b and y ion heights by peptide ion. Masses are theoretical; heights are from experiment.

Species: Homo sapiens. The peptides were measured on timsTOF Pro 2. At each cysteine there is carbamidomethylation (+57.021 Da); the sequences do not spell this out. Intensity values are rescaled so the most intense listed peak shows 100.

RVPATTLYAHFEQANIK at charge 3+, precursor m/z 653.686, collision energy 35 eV
    (260.1969, 53%) y2
    (493.7563, 78%) y8++
    (555.8064, 55%) b10++
    (573.3355, 38%) y5
    (626.3621, 62%) b6
    (693.8619, 84%) b12++
    (702.3781, 43%) y6
    (739.4461, 43%) b7
    (757.8912, 100%) b13++
    (793.4097, 32%) b14++
    (849.4465, 40%) y7
    (850.4312, 30%) b15++
    (902.5095, 38%) b8
    (906.9732, 40%) b16++
    (973.5466, 47%) b9
    (986.5054, 47%) y8
    (1057.5425, 23%) y9
    (1220.6058, 24%) y10

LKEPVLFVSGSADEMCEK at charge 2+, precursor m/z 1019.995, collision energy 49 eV
    (371.2289, 36%) b3
    (436.1860, 31%) y3
    (567.2265, 37%) y4
    (680.4341, 24%) b6
    (696.2691, 60%) y5
    (811.2961, 47%) y6
    (827.5026, 41%) b7
    (926.5710, 71%) b8
    (969.3652, 49%) y8
    (1013.6030, 29%) b9
    (1026.3867, 47%) y9
    (1113.4187, 61%) y10
    (1157.6565, 51%) b11
    (1212.4871, 100%) y11
    (1343.7206, 61%) b13
    (1359.5555, 61%) y12

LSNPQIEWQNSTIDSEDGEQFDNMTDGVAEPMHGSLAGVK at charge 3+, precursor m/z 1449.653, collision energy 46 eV
    (540.2776, 37%) b5
    (631.3774, 28%) y7
    (653.3617, 100%) b6
    (782.4043, 75%) b7
    (784.8905, 52%) y16++
    (968.4836, 49%) b8
    (1398.6648, 67%) b12
    (1467.7261, 18%) y15

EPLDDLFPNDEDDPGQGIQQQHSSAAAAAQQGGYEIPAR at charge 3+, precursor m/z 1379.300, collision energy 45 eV
    (570.2406, 73%) b5
    (748.3988, 39%) y6
    (805.4203, 34%) y7
    (830.3931, 38%) b7
    (990.5003, 100%) y9
    (1118.5590, 22%) y10
    (1311.1444, 54%) y26++
    (1368.6578, 45%) y27++
    (1400.5852, 59%) b12
    (1515.6122, 29%) b13

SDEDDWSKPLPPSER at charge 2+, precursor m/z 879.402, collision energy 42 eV
    (304.1616, 29%) y2
    (332.1088, 17%) b3
    (391.1936, 35%) y3
    (447.1358, 27%) b4
    (488.2463, 24%) y4
    (562.1627, 12%) b5
    (585.2991, 98%) y5
    (698.3832, 20%) y6
    (748.2421, 17%) b6
    (795.4359, 100%) y7
    (835.2740, 22%) b7
    (923.5309, 29%) y8
    (963.3690, 28%) b8
    (1010.5629, 35%) y9
    (1060.4218, 21%) b9
    (1173.5059, 28%) b10
    (1196.6422, 33%) y10
    (1311.6692, 15%) y11
    (1426.6962, 33%) y12